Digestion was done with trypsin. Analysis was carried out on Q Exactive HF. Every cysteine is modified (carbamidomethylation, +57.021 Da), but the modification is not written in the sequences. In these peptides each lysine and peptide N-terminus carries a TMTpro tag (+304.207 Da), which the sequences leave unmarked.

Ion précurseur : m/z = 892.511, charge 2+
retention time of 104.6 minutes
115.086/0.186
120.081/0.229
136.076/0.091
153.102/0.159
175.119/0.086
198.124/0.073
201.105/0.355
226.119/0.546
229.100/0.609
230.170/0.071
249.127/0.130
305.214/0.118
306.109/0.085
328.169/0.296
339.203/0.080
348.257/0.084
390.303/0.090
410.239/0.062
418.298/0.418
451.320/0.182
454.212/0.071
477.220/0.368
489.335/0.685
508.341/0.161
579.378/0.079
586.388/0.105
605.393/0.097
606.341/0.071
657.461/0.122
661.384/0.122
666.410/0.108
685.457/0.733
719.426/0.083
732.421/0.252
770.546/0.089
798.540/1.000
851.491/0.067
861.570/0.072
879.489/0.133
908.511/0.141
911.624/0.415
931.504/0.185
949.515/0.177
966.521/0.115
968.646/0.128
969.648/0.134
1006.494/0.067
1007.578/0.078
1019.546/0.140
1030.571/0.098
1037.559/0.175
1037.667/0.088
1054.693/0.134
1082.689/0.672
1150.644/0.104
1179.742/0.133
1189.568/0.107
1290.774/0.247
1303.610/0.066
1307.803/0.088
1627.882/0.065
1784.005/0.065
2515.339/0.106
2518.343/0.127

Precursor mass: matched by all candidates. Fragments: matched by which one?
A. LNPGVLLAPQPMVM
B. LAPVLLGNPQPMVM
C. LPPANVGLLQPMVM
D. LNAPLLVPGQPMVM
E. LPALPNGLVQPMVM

LAPVLLGNPQPMVM, labeled B. The matched b and y ions number 6 for A, 12 for B, 5 for C, 5 for D and 6 for E.

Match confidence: high
Assigned peaks: 198.124 -> internal PQ-28 | 201.105 -> internal PM-28 | 226.119 -> internal PQ | 229.100 -> internal PM | 249.127 -> y2 | 305.214 -> cleaved tag | 328.169 -> internal PMV | 390.303 -> a1 | 418.298 -> b1 | 454.212 -> internal PQPM | 477.220 -> y4 | 489.335 -> b2 | 586.388 -> b3 | 657.461 -> a4 | 685.457 -> b4 | 770.546 -> a5 | 798.540 -> b5 | 911.624 -> b6 | 968.646 -> b7 | 969.648 -> b7 13C | 1054.693 -> a8 | 1082.689 -> b8 | 1179.742 -> b9 | 1290.774 -> b10-17 | 1307.803 -> b10 | 1784.005 -> prec